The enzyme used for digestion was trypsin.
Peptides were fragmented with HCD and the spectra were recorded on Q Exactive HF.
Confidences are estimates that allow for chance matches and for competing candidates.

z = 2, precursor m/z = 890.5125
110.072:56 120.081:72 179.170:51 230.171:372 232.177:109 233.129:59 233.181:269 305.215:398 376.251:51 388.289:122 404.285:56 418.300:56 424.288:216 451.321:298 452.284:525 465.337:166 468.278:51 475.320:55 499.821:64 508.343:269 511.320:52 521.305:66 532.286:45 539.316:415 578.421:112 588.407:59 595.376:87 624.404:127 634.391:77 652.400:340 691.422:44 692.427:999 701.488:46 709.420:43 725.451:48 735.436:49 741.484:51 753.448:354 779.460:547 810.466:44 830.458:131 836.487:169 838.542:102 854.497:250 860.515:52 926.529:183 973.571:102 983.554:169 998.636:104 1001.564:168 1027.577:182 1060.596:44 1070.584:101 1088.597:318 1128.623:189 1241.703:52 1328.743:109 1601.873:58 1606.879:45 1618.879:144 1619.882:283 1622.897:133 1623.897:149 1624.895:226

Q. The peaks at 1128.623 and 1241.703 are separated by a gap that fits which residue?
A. They sit 113.080 apart, and that matches leucine or isoleucine (L/I) (residue mass 113.084).

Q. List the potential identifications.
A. [TMTpro]-FSLTTFSPSGK[TMTpro] (very strong, 99%)

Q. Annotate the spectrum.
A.
y1: 451.321
y2: 508.343
y3: 595.376
y4: 692.427
y5: 779.460
y6: 926.529
y7: 1027.577
y8: 1128.623
y9: 1241.703
y10: 1328.743
b1: 452.284
b2: 539.316
b3: 652.400
b4: 753.448
b5: 854.497
b6: 1001.564
b7: 1088.597
b2-H2O: 521.305
b3-H2O: 634.391
b4-H2O: 735.436
b5-H2O: 836.487
b6-H2O: 983.554
b7-H2O: 1070.584
a1: 424.288
a2: 511.320
a3: 624.404
a4: 725.451
a6: 973.571
a7: 1060.596
immonium F: 120.081
cleaved tag: 305.215

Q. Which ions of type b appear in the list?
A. b1, b2, b3, b4, b5, b6 and b7.

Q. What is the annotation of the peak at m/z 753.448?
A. The peak at m/z 753.448 is assigned to b4, which represents the first 4 residues (FSLT), charge 1+.

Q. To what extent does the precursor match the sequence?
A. From the calculated m/z, 890.5105, an error of +2.3 ppm follows.